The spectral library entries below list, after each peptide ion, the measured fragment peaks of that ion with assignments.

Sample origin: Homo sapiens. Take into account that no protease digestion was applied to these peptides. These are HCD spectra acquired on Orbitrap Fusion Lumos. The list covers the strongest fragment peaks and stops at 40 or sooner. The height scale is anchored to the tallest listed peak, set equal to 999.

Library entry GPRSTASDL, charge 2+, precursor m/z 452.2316
129.102|55;
132.102|312 <y1>;
136.076|21;
157.061|23;
175.071|28 <int. SD-28>;
187.107|23;
201.124|95;
203.066|106 <int. SD>;
209.103|94;
212.092|41;
226.155|29;
229.118|47 <y2-18>;
244.166|230;
247.129|204 <y2>;
267.643|30;
270.145|23;
271.656|91;
276.649|25 <b6-18^2+>;
285.653|28 <b6^2+>;
311.182|41 <b3>;
320.164|34 <b7-18^2+>;
334.161|27 <y3>;
341.685|24;
377.678|63 <b8-18^2+>;
386.683|55 <b8^2+>;
398.216|22 <b4>;
471.268|27 <a5>;
499.263|74 <b5>;
526.274|37;
542.305|97 <a6>;
568.286|21;
570.300|277 <b6>;
629.338|128 <a7>;
639.322|142 <b7-18>;
657.333|314 <b7>;
677.339|21;
700.375|61;
754.349|61 <b8-18>;
772.359|999 <b8>;
805.395|22
Match probability: 0.99

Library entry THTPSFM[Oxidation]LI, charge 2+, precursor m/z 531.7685
120.081|447 <imm(F)>;
129.102|96;
132.102|369 <y1>;
136.076|258;
166.086|119;
217.082|116;
233.150|92;
235.144|202;
239.114|292 <b2>;
245.186|519 <y2>;
328.222|84 <y3-64>;
336.163|95 <b6^2+>;
338.214|107;
340.161|152 <b3>;
355.223|142;
356.227|243;
377.679|98;
378.181|126;
400.673|228 <b7-18^2+>;
401.216|563;
409.678|295 <b7^2+>;
439.300|107;
479.197|204 <int. PSFM[Oxidation]>;
487.216|85;
490.763|131;
499.771|99 <prec-64^2+>;
513.337|110;
524.247|105 <b5>;
635.294|94;
653.304|394 <b6-18>;
671.317|788 <b6>;
704.372|205;
736.342|122;
799.360|86;
800.340|349 <b7-18>;
801.427|416;
818.351|999 <b7>;
903.441|109 <a8>;
913.427|90 <b8-18>;
931.436|292 <b8>
Match probability: 0.99

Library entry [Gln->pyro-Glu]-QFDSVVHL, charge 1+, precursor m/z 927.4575
110.071|367 <imm(H)>;
110.864|48;
114.084|45;
114.703|54;
115.146|47;
115.337|52;
120.081|86 <imm(F)>;
123.938|68;
133.179|58;
133.729|50;
136.075|70;
144.772|66;
156.077|146;
178.220|245;
184.013|72;
235.680|75;
237.135|255 <int. VH>;
251.150|153 <y2-18>;
269.161|999 <y2>;
303.514|91;
360.997|82;
368.230|205 <y3>;
373.759|82;
374.134|179 <b3>;
433.172|98 <a4>;
443.156|450 <b4-18>;
461.167|409 <b4>;
514.230|209;
542.224|435 <b5-18>;
558.986|90;
560.235|248 <b5>;
659.308|112 <b6>;
796.362|184 <b7>;
814.375|129
Match probability: 0.99

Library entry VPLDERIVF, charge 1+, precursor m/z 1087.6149
112.328|40;
112.333|39;
120.844|102;
120.848|76;
125.252|58;
125.835|46;
129.102|48;
134.472|48;
157.156|52;
157.595|62;
159.073|53;
178.214|192;
178.223|85;
226.640|66;
241.876|65;
286.151|96 <int. ER>;
300.826|76;
408.064|76;
516.315|111;
534.340|94 <y4>;
574.042|74;
594.289|174;
663.383|999 <y5>;
665.238|87;
693.356|178 <b6-17>;
710.382|140 <b6>;
795.475|109;
806.442|114 <b7-17>;
849.421|76;
922.539|152 <b8>;
940.547|177;
1069.604|97 <prec-18>
Match probability: 0.99

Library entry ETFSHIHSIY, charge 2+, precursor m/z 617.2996
110.071|204 <imm(H)>;
120.081|414 <imm(F)>;
129.102|292;
136.076|231 <imm(Y)>;
156.077|244;
166.053|306;
173.129|295 <int. SI-28>;
178.219|160;
182.081|315 <y1>;
185.092|174;
201.123|331 <int. SI>;
203.103|203 <a2>;
213.088|241 <b2-18>;
231.098|133 <b2>;
295.165|218 <y2>;
403.700|300;
417.698|450 <b7-18^2+>;
426.704|229 <b7^2+>;
447.215|212;
452.210|603;
461.215|999 <b8-18^2+>;
470.219|499 <b8^2+>;
494.755|164;
503.760|351;
512.763|263;
517.757|179 <b9-18^2+>;
519.257|283 <y4>;
584.244|216 <b5-18>;
608.297|134 <prec-18^2+>;
608.799|139 <prec-18^2+ iso1>;
715.345|215 <b6>;
724.411|153;
781.431|375;
834.393|164 <b7-18>;
852.405|245 <b7>;
856.433|178 <y7>;
903.411|233;
921.422|380 <b8-18>;
939.435|227 <b8>;
1003.503|221 <y8>
Match probability: 0.99